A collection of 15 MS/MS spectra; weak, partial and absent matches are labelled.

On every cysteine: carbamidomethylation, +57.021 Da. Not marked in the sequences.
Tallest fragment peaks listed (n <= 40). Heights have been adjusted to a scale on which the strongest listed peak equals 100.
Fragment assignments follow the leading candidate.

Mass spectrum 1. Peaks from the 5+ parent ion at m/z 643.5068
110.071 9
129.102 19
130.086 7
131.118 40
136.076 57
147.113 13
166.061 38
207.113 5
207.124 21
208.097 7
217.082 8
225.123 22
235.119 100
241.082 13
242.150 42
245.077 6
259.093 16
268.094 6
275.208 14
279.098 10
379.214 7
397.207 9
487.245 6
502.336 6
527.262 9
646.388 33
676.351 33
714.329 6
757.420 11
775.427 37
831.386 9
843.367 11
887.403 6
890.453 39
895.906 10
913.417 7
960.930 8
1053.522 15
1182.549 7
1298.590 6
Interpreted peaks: y1+ at 147.113 | y2+ at 275.208 | y4+ at 502.336 | y6+ at 646.388 | y7+ at 775.427 | y8+ at 890.453 | y9+ at 1053.522 | y9++ at 527.262 | y10+ at 1182.549 | y23+++ at 913.417 | b2+ at 242.150 | y1-H2O+ at 129.102 | y1-NH3+ at 130.086 | y7-H2O+ at 757.420 | y7-H2O++ at 379.214 | b2-NH3+ at 225.123 | int PH-CO at 207.124 | int DE-CO at 217.082 | int PH at 235.119 | int EE-H2O at 241.082 | int DE at 245.077 | int EE at 259.093 | int YD at 279.098 | int PGLE at 397.207 | imm H at 110.071 | imm Y at 136.076
Candidates, best first: {"LQPHPGLEKKEEEEEEEEYDEGSNLKK": "90%"}
Measured neutral mass: 3212.498 Da

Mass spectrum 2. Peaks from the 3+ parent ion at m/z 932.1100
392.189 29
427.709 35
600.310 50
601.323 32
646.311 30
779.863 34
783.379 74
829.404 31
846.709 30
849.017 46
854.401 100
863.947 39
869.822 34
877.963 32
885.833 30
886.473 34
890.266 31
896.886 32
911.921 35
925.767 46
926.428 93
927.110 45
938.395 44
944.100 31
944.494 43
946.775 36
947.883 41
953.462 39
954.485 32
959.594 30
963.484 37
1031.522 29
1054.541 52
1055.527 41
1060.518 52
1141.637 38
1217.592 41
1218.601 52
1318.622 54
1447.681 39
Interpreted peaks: y5+ at 646.311 | y6+ at 783.379 | y6++ at 392.189 | y7+ at 854.401 | y7++ at 427.709 | y8+ at 953.462 | y9+ at 1054.541 | y10+ at 1217.592 | y11+ at 1318.622 | y12+ at 1447.681 | b6+ at 600.310 | b10+ at 1060.518 | b15-H2O++ at 779.863 | b17-H2O++ at 911.921 | prec-H2O+++ at 925.767 | y10+ isotope at 1218.601
Candidates, best first: {"RAPSTSPSFEGTQETYTVAHEENVR selected as M+1": "90%"}
Measured neutral mass: 2793.308 Da (M+1 peak)

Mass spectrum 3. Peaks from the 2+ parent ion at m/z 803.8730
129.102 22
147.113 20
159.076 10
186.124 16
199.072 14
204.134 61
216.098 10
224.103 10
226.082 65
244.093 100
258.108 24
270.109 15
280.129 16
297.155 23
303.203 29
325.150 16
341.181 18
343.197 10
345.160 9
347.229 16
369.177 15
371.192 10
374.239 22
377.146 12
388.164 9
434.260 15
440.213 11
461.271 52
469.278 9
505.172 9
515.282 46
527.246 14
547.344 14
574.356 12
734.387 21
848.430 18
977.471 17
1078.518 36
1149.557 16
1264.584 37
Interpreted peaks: y1+ at 147.113 | y2+ at 204.134 | y3+ at 303.203 | y4+ at 374.239 | y5+ at 461.271 | y6+ at 574.356 | y7+ at 734.387 | y8+ at 848.430 | y9+ at 977.471 | y10+ at 1078.518 | y11+ at 1149.557 | y12+ at 1264.584 | b2+ at 244.093 | y1-H2O+ at 129.102 | y2-H2O+ at 186.124 | b2-H2O+ at 226.082 | b3-H2O+ at 325.150 | a2+ at 216.098 | int SA at 159.076 | int NCI at 388.164 | int TENC at 505.172
Candidates, best first: {"ENVN[+0.9840]ATENCISAVGK": "99%"}
Measured neutral mass: 1605.731 Da

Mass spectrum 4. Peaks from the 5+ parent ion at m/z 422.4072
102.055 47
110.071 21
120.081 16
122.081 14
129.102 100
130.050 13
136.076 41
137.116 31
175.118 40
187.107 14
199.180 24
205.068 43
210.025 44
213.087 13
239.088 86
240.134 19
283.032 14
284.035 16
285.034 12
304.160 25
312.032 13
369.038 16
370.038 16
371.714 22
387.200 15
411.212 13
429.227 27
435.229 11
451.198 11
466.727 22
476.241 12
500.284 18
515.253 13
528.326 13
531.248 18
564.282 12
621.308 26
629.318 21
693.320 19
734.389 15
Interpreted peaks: y1+ at 175.118 | y2+ at 304.160 | y3+ at 451.198 | y4+ at 564.282 | y5+ at 693.320 | y6++ at 411.212 | b4+ at 528.326 | b6++ at 371.714 | b7++ at 429.227 | b9++ at 515.253 | y3-CH4SO+ at 387.200 | y4-CH4SO+ at 500.284 | y7-H2O++ at 466.727 | y8-H2O++ at 531.248 | imm E at 102.055
Candidates, best first: {"RKKDVDDDGEEKELM[+15.9949]ER": "99%"}
Measured neutral mass: 2107.000 Da

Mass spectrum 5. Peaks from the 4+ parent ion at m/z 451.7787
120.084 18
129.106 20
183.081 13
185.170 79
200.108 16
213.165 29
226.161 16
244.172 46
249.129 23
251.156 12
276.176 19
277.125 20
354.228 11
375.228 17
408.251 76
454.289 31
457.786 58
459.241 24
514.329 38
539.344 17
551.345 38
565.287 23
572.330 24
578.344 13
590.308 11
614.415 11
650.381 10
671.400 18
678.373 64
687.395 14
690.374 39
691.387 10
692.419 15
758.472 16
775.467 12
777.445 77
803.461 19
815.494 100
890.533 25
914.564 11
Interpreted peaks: y16+++ at 578.344 | b8+ at 890.533
Candidates, best first: {"AKIHDIVLVGGSTRIPK": "60%"}
Measured neutral mass: 1803.086 Da

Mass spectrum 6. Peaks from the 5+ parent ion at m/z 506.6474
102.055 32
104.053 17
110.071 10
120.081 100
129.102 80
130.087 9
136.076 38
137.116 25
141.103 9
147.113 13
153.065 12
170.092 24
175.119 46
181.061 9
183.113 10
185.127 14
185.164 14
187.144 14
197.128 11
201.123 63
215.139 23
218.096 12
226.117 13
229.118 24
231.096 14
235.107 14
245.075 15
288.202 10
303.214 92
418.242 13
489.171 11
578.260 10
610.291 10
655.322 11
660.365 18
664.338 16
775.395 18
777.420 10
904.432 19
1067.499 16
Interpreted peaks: y1+ at 175.119 | y2+ at 303.214 | y3+ at 418.242 | y5+ at 660.365 | y6+ at 775.395 | y7+ at 904.432 | y8+ at 1067.499 | y10++ at 655.322 | y14+++ at 610.291 | b4+ at 489.171 | a2+ at 218.096 | int DL-CO at 201.123 | int DL at 229.118 | int ED at 245.075 | imm E at 102.055 | imm M at 104.053 | imm F at 120.081 | imm Y at 136.076
Candidates, best first: {"NMQDLVEDFKNKYEDEIN[+0.9840]KR": "99%"}
Measured neutral mass: 2528.201 Da

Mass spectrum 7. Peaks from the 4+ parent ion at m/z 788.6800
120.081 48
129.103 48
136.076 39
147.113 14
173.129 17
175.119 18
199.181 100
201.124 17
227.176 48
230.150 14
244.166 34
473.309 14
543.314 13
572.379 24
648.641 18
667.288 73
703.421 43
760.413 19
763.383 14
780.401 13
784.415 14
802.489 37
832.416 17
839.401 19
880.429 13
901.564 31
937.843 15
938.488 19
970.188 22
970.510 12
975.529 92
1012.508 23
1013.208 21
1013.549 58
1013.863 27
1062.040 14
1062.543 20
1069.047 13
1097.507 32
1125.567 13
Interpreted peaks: y1+ at 147.113 | y2+ at 244.166 | y4+ at 473.309 | y5+ at 572.379 | y6+ at 703.421 | y7+ at 802.489 | y8+ at 901.564 | y24+++ at 937.843 | y26+++ at 1013.549 | y26++++ at 760.413 | b2+ at 227.176 | b25+++ at 970.188 | y1-H2O+ at 129.103 | a2+ at 199.181 | int VT-CO at 173.129 | int VT at 201.124 | int TK at 230.150 | imm F at 120.081 | imm Y at 136.076
Candidates, best first: {"ILNDDTALKEYKIDEKN[+0.9840]FVVVMVTKPK": "40%", "ILN[+0.9840]DDTALKEYKIDEKNFVVVMVTKPK": "40%", "ILNDDTALKEYKIDEKNFVVVMVTKPK selected as M+1": "10%"}
Measured neutral mass: 3150.691 Da

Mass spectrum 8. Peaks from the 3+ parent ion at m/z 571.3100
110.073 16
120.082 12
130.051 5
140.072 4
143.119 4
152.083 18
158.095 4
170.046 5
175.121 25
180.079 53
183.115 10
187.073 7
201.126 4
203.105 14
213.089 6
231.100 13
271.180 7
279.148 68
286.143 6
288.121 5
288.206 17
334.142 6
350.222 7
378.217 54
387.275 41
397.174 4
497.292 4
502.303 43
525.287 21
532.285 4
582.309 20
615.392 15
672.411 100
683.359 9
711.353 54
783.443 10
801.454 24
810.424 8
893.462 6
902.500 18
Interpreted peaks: y1+ at 175.121 | y2+ at 288.206 | y3+ at 387.275 | y4+ at 502.303 | y5+ at 615.392 | y6+ at 672.411 | y7+ at 801.454 | y8+ at 902.500 | b1+ at 180.079 | b2+ at 279.148 | b3+ at 378.217 | b4+ at 525.287 | b5+ at 582.309 | b6+ at 711.353 | b7+ at 810.424 | y1-NH3+ at 158.095 | y2-NH3+ at 271.180 | y7-H2O+ at 783.443 | b8-H2O+ at 893.462 | a1+ at 152.083 | a3+ at 350.222 | a4+ at 497.292 | a6+ at 683.359 | int VT-H2O at 183.115 | int GE at 187.073 | int VT at 201.126 | int TE-CO at 203.105 | int TE-H2O at 213.089 | int TE at 231.100 | int GEV at 286.143 | int TEG at 288.121 | int FGE at 334.142 | imm H at 110.073 | imm F at 120.082
Candidates, best first: {"[+42.0106]-HVVFGEVTEGLDVLR": "99%"}
Measured neutral mass: 1710.908 Da

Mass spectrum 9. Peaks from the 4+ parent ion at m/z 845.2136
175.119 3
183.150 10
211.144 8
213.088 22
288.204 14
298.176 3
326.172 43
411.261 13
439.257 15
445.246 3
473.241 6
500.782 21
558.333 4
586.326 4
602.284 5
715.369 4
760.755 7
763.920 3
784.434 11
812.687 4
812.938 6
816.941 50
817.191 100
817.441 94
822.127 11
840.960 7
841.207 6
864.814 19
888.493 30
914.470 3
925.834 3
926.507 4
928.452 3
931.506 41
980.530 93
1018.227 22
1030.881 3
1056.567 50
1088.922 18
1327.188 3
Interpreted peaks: y1+ at 175.119 | y2+ at 288.204 | y9++ at 500.782 | y14++ at 763.920 | y21+++ at 760.755 | y22+++ at 784.434 | y23+++ at 822.127 | y24+++ at 864.814 | y25+++ at 888.493 | y26+++ at 931.506 | y27+++ at 980.530 | y28+++ at 1018.227 | y29+++ at 1056.567 | y30+++ at 1088.922 | y30++++ at 816.941 | b2+ at 211.144 | b3+ at 326.172 | b4+ at 439.257 | b5+ at 586.326 | b6+ at 715.369 | b8+ at 914.470 | b17++ at 926.507 | b29+++ at 1030.881 | a2+ at 183.150 | a3+ at 298.176 | a4+ at 411.261 | a5+ at 558.333 | prec-NH3++++ at 840.960 | int PD at 213.088 | int PDIF at 473.241 | int PDIFE at 602.284 | y30++++ isotope at 817.191 | y30++++ 2nd isotope at 817.441 | prec-NH3++++ isotope at 841.207
Candidates, best first: {"LPDIFEAQIAGLRGQLEALQVDGGRLEAELR": "90%"}
Measured neutral mass: 3376.825 Da

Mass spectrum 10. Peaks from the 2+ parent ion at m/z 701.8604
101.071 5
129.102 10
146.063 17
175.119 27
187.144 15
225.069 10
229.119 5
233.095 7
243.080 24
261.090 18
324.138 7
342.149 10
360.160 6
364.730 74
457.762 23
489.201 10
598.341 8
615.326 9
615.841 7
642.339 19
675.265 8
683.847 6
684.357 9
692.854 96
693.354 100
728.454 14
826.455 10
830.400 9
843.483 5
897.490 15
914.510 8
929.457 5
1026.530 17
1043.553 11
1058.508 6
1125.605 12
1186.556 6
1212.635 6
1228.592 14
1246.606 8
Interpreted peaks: y1+ at 175.119 | y6+ at 728.454 | y6++ at 364.730 | y7+ at 843.483 | y8+ at 914.510 | y8++ at 457.762 | y9+ at 1043.553 | y11++ at 615.326 | b2+ at 261.090 | b3+ at 360.160 | b4+ at 489.201 | b6+ at 675.265 | b11+ at 1228.592 | y5-NH3+ at 598.341 | y7-NH3+ at 826.455 | y8-NH3+ at 897.490 | y9-NH3+ at 1026.530 | y10-NH3+ at 1125.605 | y11-NH3+ at 1212.635 | b2-H2O+ at 243.080 | b3-H2O+ at 342.149 | a1+ at 146.063 | a2+ at 233.095 | prec-H2O++ at 692.854 | prec-NH3++ at 693.354 | int VE at 229.119
Candidates, best first: {"[+42.0106]-MSVEADINGLRR": "99%"}
Measured neutral mass: 1401.706 Da

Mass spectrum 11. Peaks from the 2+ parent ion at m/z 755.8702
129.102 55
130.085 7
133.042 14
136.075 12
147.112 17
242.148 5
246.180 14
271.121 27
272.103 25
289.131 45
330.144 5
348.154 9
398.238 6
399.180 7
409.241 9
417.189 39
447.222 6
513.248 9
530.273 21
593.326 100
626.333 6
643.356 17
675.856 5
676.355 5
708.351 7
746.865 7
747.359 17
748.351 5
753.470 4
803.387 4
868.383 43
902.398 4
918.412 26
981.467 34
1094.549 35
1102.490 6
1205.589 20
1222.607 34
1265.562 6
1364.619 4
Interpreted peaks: y1+ at 147.112 | y2+ at 246.180 | y3+ at 409.241 | y5+ at 593.326 | y6+ at 708.351 | y7+ at 868.383 | y8+ at 981.467 | y9+ at 1094.549 | y10+ at 1222.607 | y11++ at 675.856 | b2+ at 289.131 | b3+ at 417.189 | b4+ at 530.273 | b5+ at 643.356 | b6+ at 803.387 | b7+ at 918.412 | b9+ at 1102.490 | b10+ at 1265.562 | b11+ at 1364.619 | y1-H2O+ at 129.102 | y1-NH3+ at 130.085 | y10-NH3+ at 1205.589 | b2-H2O+ at 271.121 | b2-NH3+ at 272.103 | b3-H2O+ at 399.180 | b4-NH3+ at 513.248 | b5-NH3+ at 626.333 | a1+ at 133.042 | prec-H2O++ at 746.865 | prec-NH3++ at 747.359 | int QL at 242.148 | int PSY-H2O at 330.144 | int PSY at 348.154 | int PSYV at 447.222 | imm Y at 136.075 | y11++ isotope at 676.355
Candidates, best first: {"CKQLICDPSYVK": "99%"}
Measured neutral mass: 1509.726 Da

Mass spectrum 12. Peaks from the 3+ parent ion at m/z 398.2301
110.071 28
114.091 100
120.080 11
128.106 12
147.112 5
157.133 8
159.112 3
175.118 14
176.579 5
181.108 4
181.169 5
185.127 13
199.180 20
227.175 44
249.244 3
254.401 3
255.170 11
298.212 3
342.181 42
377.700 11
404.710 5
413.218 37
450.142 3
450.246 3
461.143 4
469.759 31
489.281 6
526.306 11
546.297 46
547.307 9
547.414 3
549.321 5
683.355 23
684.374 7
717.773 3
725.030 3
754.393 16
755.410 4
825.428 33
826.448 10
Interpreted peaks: y1+ at 175.118 | y4+ at 489.281 | y5+ at 546.297 | y6+ at 683.355 | y6++ at 342.181 | y7+ at 754.393 | y7++ at 377.700 | y8+ at 825.428 | y8++ at 413.218 | y9++ at 469.759 | y10++ at 526.306 | b2+ at 255.170 | a1+ at 114.091 | a2+ at 227.175 | int IA-CO at 157.133 | int IA at 185.127 | int LIA at 298.212 | imm H at 110.071
Candidates, best first: {"[+42.0106]-VLIAAHGNSLR": "99%"}
Measured neutral mass: 1191.668 Da

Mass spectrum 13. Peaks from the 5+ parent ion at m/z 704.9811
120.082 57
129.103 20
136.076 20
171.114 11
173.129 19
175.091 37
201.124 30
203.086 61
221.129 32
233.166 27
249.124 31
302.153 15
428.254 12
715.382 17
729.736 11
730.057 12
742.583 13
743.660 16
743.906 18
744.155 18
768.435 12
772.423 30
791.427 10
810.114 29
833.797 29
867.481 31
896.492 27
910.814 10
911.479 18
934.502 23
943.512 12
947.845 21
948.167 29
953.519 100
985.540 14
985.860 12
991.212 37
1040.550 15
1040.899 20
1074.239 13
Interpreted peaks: y17+++ at 729.736 | y18+++ at 772.423 | y19+++ at 810.114 | y20+++ at 833.797 | y21+++ at 867.481 | y22+++ at 896.492 | y23+++ at 934.502 | y24+++ at 953.519 | y25+++ at 991.212 | b2+ at 203.086 | b3+ at 302.153 | y1-H2O+ at 129.103 | a2+ at 175.091 | int AV at 171.114 | int VT-CO at 173.129 | int VT at 201.124 | int TF-CO at 221.129 | int TF at 249.124 | imm F at 120.082
Candidates, best first: {"MAVTFIGNSTAIQELFKRISEQFTAMFRRK": "90%"}
Measured neutral mass: 3519.869 Da

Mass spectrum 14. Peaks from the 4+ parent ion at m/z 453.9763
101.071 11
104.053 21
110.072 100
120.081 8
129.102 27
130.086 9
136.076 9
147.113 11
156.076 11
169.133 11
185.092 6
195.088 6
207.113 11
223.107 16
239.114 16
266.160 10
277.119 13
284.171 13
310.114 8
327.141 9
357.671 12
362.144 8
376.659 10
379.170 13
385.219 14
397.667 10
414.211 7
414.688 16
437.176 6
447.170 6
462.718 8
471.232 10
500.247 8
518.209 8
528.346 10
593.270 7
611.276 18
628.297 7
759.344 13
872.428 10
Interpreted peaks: y1+ at 147.113 | y2+ at 284.171 | y3+ at 385.219 | y4+ at 500.247 | y5+ at 628.297 | y6+ at 759.344 | y7+ at 872.428 | b7++ at 379.170 | b8++ at 414.688 | b9++ at 471.232 | y1-H2O+ at 129.102 | y1-NH3+ at 130.086 | y2-H2O+ at 266.160 | y5-NH3+ at 611.276 | b9-NH3++ at 462.718 | int GH at 195.088 | int TH at 239.114 | int HN[+0.9840]G at 310.114 | int HN[+0.9840]GH at 447.170 | imm Q at 101.071 | imm M at 104.053 | imm H at 110.072
Candidates, best first: {"NPVHN[+0.9840]GHALLMQDTHK": "75%", "N[+0.9840]PVHNGHALLMQDTHK": "20%"}
The site of the modification is ambiguous.
Measured neutral mass: 1811.876 Da

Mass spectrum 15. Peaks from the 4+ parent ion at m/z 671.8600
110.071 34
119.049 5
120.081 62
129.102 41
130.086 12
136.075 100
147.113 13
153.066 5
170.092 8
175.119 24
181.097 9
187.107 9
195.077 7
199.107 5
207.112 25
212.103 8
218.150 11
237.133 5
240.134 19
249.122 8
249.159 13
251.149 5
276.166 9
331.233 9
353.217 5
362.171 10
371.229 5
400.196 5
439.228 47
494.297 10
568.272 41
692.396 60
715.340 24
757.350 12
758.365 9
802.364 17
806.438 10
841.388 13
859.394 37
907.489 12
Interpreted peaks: y1+ at 147.113 | y2+ at 218.150 | y3+ at 331.233 | y4+ at 494.297 | y6+ at 692.396 | y7+ at 806.438 | y8+ at 907.489 | b3+ at 371.229 | y1-H2O+ at 129.102 | y1-NH3+ at 130.086 | b2-H2O+ at 240.134 | b3-H2O+ at 353.217 | int PT-H2O at 181.097 | int PT at 199.107 | int NP at 212.103 | int HL at 251.149 | int PTY at 362.171 | imm H at 110.071 | imm F at 120.081 | imm Y at 136.075
Candidates, best first: {"EKLEAYQHLFYLLQTNPTYLAK selected as M+1": "90%"}
Measured neutral mass: 2683.411 Da (M+1 peak)

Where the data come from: The sample material stems from Homo sapiens. Digest: trypsin. The fragmentation method was HCD.